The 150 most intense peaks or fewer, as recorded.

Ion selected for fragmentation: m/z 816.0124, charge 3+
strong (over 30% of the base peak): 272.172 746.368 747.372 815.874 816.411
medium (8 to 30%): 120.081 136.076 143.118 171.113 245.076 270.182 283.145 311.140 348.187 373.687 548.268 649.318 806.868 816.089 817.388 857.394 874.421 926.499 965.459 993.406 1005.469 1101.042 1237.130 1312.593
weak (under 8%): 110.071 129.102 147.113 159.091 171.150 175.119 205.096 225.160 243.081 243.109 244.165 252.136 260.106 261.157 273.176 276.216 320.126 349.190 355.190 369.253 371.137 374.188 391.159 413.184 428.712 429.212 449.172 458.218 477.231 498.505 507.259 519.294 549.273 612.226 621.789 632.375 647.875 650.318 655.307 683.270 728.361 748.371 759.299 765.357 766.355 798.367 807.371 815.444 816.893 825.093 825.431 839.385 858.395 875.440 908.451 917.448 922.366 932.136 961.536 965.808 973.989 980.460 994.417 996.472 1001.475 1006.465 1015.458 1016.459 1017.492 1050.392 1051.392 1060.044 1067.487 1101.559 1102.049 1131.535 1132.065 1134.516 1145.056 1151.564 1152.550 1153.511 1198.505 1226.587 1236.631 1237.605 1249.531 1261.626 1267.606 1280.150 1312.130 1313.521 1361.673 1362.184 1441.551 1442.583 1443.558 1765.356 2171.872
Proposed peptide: FYFN(deam)GEYAGFDEMQPTAESGGK - 95%
Modified residues: deamidation on N4
Formula: C110H148N24O38S
Theoretical neutral mass: 2445.0107 Da
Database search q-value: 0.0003
Taxon: Mus musculus
Order taken from the database: F1-Y2, F3-E6, G9-F10
Marked peaks: 147.11 = y1; 261.16 = y3; 348.19 = y4; 477.23 = y5; 548.27 = y6; 649.32 = y7; 746.37 = y8; 373.69 = y8 2+; 874.42 = y9; 1005.47 = y10; 1134.52 = y11; 1249.53 = y12; 311.14 = b2; 759.30 = b6; 922.37 = b7; 993.41 = b8; 1441.55 = b12; 129.10 = y1-H2O; 728.36 = y8-H2O; 857.39 = y9-NH3; 428.71 = y9-H2O 2+; 283.15 = a2; 205.10 = int. GF; 245.08 = int. DE; 260.11 = int. MQ; 320.13 = int. FN(deam)G; 391.16 = int. AGFD; 120.08 = imm. F; 136.08 = imm. Y; 349.19 = y4 M+1; 374.19 = y8 2+ M+1; 429.21 = y9-H2O 2+ M+1; 549.27 = y6 M+1; 650.32 = y7 M+1; 747.37 = y8 M+1; 748.37 = y8 M+2; 858.40 = y9-NH3 M+1; 994.42 = b8 M+1; 1006.47 = y10 M+1

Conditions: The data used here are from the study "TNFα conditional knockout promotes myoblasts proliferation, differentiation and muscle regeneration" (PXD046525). Source organism: Mus musculus. Recorded for this sample: material: primary myoblasts; genotype: floxed control (Tnf flox); time: 2 days differentiation; extract: cytoplasmic protein fraction. Proteins were digested with trypsin. Fragmentation: HCD; instrument: Orbitrap Exploris 480.